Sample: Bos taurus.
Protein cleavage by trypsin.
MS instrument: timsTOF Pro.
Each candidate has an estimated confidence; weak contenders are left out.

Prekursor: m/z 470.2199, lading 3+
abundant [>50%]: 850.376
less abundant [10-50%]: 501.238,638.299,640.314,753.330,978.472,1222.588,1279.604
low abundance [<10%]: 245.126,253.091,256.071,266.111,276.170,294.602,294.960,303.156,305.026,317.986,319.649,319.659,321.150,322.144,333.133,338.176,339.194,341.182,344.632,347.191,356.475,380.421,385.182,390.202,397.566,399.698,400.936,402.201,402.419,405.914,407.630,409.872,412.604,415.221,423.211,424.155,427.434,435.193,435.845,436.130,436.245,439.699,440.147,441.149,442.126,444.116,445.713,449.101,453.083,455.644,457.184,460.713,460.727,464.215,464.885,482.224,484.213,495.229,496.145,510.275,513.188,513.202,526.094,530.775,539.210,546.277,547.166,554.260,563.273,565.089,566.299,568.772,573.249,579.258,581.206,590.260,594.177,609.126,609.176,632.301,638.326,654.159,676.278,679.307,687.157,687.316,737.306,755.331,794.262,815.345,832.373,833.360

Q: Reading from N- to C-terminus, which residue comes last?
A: Tyrosine (Y)

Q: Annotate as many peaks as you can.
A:
- 338.176: y2 +RY
- 501.238: y3 +Y
- 638.299: y4 +H
- 319.659: y4++
- 753.330: y5 +D
- 850.376: y6 +P
- 978.472: y7 +K
- 563.273: y8++ +F
- 1222.588: y9 +P
- 1279.604: y10 +G
- 640.314: y10++
- 321.150: y2-NH3
- 484.213: y3-NH3
- 832.373: y6-H2O
- 833.360: y6-NH3
- 554.260: y8-H2O++
- 266.111: b3-H2O
- 638.326: b6-H2O
- 445.713: b8-H2O++
- 464.215: prec-H2O+++
- 245.126: int. PF
- 253.091: int. DH
- 276.170: int. FK
- 513.202: int. PDHY

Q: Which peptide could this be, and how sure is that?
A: EGPFKPDHYRY 0.99

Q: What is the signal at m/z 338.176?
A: The ion y2 gives the peak at m/z 338.176; it corresponds to the last 2 residues (RY), charge 1+.

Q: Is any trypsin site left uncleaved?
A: 1 found, after R10.

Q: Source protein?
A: Adenosylhomocysteinase (AHCY, Q3MHL4), residues 422 to 432.

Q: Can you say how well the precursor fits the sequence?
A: m/z (calc) = 470.2263; error = -13.7 ppm.